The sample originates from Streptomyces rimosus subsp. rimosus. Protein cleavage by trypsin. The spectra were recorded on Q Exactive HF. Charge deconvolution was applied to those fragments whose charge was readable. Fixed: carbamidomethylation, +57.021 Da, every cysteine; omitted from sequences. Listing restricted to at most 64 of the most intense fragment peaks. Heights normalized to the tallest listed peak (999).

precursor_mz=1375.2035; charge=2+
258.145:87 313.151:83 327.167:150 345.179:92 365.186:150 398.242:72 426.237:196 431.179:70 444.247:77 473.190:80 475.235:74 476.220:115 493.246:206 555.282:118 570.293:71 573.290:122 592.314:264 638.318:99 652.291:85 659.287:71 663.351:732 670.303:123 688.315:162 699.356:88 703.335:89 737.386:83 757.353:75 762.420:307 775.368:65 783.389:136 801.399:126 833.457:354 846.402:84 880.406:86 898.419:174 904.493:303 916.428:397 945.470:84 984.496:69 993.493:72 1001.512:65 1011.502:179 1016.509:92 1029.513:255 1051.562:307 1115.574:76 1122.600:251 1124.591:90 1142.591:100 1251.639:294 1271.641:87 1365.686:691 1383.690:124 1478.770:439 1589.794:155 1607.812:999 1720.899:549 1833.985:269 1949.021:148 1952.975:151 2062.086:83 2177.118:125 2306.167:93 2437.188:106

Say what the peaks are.
365.186 -> y3 +SMK, 493.246 -> y4 +Q, 592.314 -> y5 +V, 663.351 -> y6 +A, 762.420 -> y7 +V, 833.457 -> y8 +A, 904.493 -> y9 +A, 1051.562 -> y10 +F, 1122.600 -> y11 +A, 1251.639 -> y12 +E, 1365.686 -> y13 +N, 1478.770 -> y14 +I, 1607.812 -> y15 +E, 1720.899 -> y16 +I, 1833.985 -> y17 +L, 1949.021 -> y18 +D, 2062.086 -> y19 +L, 2177.118 -> y20 +D, 2306.167 -> y21 +E, 258.145 -> b3 +SGL, 345.179 -> b4 +S, 444.247 -> b5 +V, 573.290 -> b6 +E, 688.315 -> b7 +D, 801.399 -> b8 +L, 916.428 -> b9 +D, 1029.513 -> b10 +L, 1142.591 -> b11 +I, 1271.641 -> b12 +E, 475.235 -> y4-H2O, 476.220 -> y4-NH3, 1589.794 -> y15-H2O, 327.167 -> b4-H2O, 426.237 -> b5-H2O, 555.282 -> b6-H2O, 670.303 -> b7-H2O, 783.389 -> b8-H2O, 898.419 -> b9-H2O, 1011.502 -> b10-H2O, 1124.591 -> b11-H2O, 1001.512 -> a10, 398.242 -> internal-VAVQ, 431.179 -> internal-SVED, 473.190 -> internal-EDLD

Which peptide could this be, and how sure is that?
SGLSVEDLDLIEINEAFAAVAVQSMK
Posterior probability: 0.99
Other candidates: none

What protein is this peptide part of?
Probable acetyl-CoA acetyltransferase (SRIMR7_12435, A0ABY3Z019), residues 311 to 336.